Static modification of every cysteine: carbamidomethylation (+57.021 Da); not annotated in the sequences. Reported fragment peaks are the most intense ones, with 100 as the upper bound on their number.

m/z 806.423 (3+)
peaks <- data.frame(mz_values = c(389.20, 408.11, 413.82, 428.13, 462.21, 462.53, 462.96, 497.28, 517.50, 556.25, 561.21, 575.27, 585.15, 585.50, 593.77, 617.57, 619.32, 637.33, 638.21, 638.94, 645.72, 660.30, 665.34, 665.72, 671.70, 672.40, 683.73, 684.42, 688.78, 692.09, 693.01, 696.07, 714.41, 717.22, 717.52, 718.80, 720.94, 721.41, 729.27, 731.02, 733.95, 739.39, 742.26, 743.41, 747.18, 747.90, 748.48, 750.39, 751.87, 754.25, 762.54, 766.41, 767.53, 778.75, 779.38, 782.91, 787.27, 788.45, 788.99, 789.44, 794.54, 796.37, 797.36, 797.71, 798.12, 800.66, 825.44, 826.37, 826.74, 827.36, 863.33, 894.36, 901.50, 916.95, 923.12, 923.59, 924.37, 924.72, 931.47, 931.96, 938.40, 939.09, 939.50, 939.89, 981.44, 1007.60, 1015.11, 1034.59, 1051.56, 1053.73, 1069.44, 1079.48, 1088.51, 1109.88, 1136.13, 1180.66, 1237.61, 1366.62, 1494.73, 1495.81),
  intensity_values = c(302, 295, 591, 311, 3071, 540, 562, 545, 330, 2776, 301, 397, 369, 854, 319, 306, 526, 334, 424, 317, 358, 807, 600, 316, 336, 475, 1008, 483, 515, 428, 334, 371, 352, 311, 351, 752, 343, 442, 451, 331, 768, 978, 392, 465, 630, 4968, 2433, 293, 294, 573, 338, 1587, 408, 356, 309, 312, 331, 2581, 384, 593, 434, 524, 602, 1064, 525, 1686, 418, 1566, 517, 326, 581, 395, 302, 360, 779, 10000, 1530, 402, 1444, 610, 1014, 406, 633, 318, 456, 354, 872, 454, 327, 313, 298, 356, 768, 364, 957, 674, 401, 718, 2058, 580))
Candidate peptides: {"KLNEAPLSQQQEQPPGSPVELK": "high"}
Share of listed intensity explained: 52%
Bonds covered: 13 of 21
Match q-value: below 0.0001
Protein match: Uncharacterized protein (AB1Y20_018957, A0AB34JPW7)
Residues: 152-173
Stretches of unproven order: K1-L2, N3-A5, P6-L7, P18-V19, E20-K22
Fragment ions: 923.59: y9 | 747.90: b13 2+ | 462.21: y9 2+ | 556.25: b5 | 1494.73: b13 | 800.66: prec-H2O 3+ | 766.41: b7 | 826.37: y8 or y15 2+ | 931.47: y17 2+ | 683.73: b12 2+ | 1136.13: b21 2+ or y21-H2O 2+ | 1015.11: b19 2+ | 585.50: y5 | 1088.51: y20 2+ | 718.80: y13 2+ | 1366.62: b12 | 1180.66: y11 | 1495.81: b13 13C | 619.32: b11 2+ | 796.37: b14 2+ | 672.40: y6 | 981.44: b9 | 729.27: y7 | 767.53: b7 13C | 1237.61: b11 | 916.95: b17 2+ | 1051.56: y10 | 782.91: y14 2+ | 389.20: y3

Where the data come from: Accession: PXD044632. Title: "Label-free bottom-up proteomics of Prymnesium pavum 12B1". The sample was obtained from Prymnesium parvum. Experimental condition: strain: 12B1; material: lyophilized cell pellet; extract: tryptic peptides (urea/SDS lysate). Protease: trypsin. Run on Orbitrap Fusion, fragmented with CID. Fragment masses are of low resolution, good to about 0.5 m/z.